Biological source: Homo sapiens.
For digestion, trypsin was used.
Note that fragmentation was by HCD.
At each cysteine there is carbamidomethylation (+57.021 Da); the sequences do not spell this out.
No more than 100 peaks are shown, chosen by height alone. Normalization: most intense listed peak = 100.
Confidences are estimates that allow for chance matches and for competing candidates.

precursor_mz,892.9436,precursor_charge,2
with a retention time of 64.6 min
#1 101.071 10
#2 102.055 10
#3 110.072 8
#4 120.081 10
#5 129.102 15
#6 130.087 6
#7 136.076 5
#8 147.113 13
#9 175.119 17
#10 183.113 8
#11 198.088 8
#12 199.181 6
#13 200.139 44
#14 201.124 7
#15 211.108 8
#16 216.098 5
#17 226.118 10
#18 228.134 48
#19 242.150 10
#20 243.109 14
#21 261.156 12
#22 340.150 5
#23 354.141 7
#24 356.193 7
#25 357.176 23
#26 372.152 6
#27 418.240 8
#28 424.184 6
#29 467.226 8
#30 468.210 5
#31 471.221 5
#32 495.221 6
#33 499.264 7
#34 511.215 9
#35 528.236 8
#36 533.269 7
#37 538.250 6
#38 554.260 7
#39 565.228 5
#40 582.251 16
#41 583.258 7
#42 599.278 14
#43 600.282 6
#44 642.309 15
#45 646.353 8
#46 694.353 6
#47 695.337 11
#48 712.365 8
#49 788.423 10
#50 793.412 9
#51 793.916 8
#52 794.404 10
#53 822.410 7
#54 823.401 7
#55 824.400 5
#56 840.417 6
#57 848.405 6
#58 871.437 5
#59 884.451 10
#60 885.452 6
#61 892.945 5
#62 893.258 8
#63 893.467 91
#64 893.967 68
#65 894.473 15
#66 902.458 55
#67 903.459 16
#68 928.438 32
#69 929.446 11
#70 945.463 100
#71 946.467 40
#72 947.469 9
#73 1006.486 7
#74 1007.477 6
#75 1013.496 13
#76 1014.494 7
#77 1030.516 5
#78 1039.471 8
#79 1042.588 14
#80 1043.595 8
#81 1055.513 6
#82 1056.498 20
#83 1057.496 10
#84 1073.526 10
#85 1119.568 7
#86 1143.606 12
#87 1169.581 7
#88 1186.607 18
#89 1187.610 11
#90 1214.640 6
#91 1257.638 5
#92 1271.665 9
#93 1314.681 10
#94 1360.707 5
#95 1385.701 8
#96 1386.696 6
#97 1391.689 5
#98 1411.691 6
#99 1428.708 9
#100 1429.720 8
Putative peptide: NLENGALQPSDLDRN[Deamidated]K [98%]
Modified residues: deamidation on N15; Theoretical neutral mass: 1783.8701 Da; Error: +1.5 ppm; Share of listed intensity explained: 55%; Backbone bonds with an ion: 12 of 15; Source protein: Serine/threonine-protein kinase 24 (STK24, Q9Y6E0)
What each peak is: 101.071 imm Q | 102.055 imm E | 129.102 y1-H2O | 130.087 y1-NH3 | 147.113 y1 | 200.139 a2 | 211.108 b2-NH3 | 226.118 int(QP) | 228.134 b2 | 242.150 int(LQ) | 243.109 int(NGA) | 340.150 b3-NH3 | 356.193 int(NGAL) | 357.176 b3 | 372.152 int(ENGA) | 418.240 y3 | 471.221 b4 | 511.215 b5-NH3 | 528.236 b5 | 533.269 y4 | 582.251 b6-NH3 | 583.258 b6-NH3+i | 599.278 b6 | 600.282 b6+i | 646.353 y5 | 694.353 b7-H2O | 695.337 b7-NH3 | 712.365 b7 | 822.410 b8-H2O | 823.401 b8-NH3 | 824.400 b8-NH3+i | 840.417 b8 | 848.405 y7 | 892.945 parent²⁺ | 928.438 y8-NH3 | 929.446 y8-NH3+i | 945.463 y8 | 946.467 y8+i | 947.469 y8+2i | 1006.486 b10-H2O | 1007.477 b10-NH3 | 1055.513 y9-H2O | 1056.498 y9-NH3 | 1057.496 y9-NH3+i | 1073.526 y9 | 1169.581 y10-NH3 | 1186.607 y10 | 1187.610 y10+i | 1257.638 y11 | 1314.681 y12 | 1411.691 y13-NH3 | 1428.708 y13 | 1429.720 y13+i